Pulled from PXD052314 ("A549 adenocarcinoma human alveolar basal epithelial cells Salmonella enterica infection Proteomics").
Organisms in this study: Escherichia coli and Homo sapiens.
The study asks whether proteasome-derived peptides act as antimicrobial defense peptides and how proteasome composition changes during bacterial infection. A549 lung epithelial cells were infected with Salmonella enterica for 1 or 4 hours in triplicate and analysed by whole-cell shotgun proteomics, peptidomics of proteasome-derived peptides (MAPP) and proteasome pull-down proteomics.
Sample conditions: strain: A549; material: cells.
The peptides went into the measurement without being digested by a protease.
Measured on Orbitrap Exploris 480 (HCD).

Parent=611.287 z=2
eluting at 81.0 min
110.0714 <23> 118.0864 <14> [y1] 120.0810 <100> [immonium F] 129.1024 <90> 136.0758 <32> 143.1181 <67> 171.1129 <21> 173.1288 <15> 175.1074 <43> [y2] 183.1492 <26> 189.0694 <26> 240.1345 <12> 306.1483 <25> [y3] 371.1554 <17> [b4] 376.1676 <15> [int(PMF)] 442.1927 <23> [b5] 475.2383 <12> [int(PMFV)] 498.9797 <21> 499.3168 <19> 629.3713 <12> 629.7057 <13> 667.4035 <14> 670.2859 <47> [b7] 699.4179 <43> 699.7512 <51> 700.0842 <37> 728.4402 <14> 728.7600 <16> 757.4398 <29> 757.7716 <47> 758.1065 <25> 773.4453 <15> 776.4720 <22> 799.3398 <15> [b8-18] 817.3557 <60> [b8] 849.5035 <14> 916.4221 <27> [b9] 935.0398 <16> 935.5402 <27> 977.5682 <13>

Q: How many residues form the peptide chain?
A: The peptide has 12 residues.

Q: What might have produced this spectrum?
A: PSADAPMFVMGV 99%

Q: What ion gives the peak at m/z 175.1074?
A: m/z 175.1074 is labelled y2, which refers to the last 2 residues (GV), charge 1+.

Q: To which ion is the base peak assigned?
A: The peak at m/z 120.0810 is assigned to immonium F, which represents the immonium ion of phenylalanine.

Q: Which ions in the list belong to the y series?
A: y1, y2 and y3.

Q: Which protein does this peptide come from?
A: Glyceraldehyde-3-phosphate dehydrogenase (GAPDH, P04406, Homo sapiens), residues 124 to 135.